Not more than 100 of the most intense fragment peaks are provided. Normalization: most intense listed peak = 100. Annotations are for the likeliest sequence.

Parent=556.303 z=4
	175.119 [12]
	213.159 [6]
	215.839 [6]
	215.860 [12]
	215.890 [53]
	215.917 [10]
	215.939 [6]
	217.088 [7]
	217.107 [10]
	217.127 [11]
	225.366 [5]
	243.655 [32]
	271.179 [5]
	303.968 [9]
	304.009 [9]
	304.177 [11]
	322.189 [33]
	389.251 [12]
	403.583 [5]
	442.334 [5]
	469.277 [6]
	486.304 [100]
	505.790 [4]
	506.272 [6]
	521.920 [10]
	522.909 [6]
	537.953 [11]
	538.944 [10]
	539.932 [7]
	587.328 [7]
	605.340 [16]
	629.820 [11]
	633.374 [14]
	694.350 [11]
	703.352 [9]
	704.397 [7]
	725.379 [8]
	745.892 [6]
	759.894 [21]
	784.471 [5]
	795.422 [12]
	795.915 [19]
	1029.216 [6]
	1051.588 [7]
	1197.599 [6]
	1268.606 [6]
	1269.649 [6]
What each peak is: y4 at 486.304, b3 at 322.189, y4 2+ at 243.655, b15 2+ at 759.894, b6 at 605.340, y5 at 633.374, b16 2+ at 795.422, y1 at 175.119, y3 at 389.251, b13 2+ at 629.820, b14-H2O 2+ at 694.350, b3-H2O at 304.177, b14 2+ at 703.352, y13 2+ at 725.379, b6-H2O at 587.328, y9 at 1051.588, y4-NH3 at 469.277, b5 at 506.272, y2-NH3 at 271.179
Top candidate: ALHPSVPAFGGHSFLAFPTLR
Est. probability: 0.99
Alternatives: none found
PTMs: none; Calculated monoisotopic mass: 2221.1796 Da; Explained intensity: 56%; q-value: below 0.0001; Source protein: Agrin (AGRN, A0A3Q1LTY7); Protein's organism: Bos taurus; Observed mass: 2221.183 Da

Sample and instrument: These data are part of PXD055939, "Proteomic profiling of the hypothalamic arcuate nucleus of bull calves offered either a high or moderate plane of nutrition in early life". Taxonomy: Bos taurus. Sample details: material: hypothalamic arcuate nucleus. Digestion of the proteins employed trypsin. Fragmentation was carried out by HCD, with Q Exactive HF as the instrument.